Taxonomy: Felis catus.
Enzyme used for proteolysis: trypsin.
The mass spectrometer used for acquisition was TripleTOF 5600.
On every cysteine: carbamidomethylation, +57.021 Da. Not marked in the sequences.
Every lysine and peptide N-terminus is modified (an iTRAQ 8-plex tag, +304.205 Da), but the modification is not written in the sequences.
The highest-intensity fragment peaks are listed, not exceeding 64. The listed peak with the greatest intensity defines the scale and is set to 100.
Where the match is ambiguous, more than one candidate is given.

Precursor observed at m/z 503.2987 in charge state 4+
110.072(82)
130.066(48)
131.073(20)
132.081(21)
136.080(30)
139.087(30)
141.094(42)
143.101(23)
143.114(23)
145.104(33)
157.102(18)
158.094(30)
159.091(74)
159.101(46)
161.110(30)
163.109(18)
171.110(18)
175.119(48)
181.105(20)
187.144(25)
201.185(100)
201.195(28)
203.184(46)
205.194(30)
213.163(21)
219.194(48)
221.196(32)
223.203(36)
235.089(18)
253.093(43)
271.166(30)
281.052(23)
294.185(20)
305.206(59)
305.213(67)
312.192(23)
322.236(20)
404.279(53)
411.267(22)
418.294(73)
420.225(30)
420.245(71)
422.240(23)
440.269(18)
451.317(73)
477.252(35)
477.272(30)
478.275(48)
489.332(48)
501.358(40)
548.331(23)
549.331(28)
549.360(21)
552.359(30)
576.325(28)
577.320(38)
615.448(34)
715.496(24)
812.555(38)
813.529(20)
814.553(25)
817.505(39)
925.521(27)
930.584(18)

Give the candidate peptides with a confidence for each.
LATLNIHDYLTK
Posterior probability: 99%

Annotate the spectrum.
451.32 is y1; 552.36 is y2; 418.29 is b1; 489.33 is b2; 817.51 is b5; 930.58 is b6; 925.52 is y5-H2O; 110.07 is immonium H; 305.21 is tag ion

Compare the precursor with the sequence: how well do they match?
The error is -5.7 ppm relative to the theoretical m/z of 503.3015.

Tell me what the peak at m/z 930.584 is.
m/z 930.584 represents b6, namely the first 6 residues (LATLNI), charge 1+.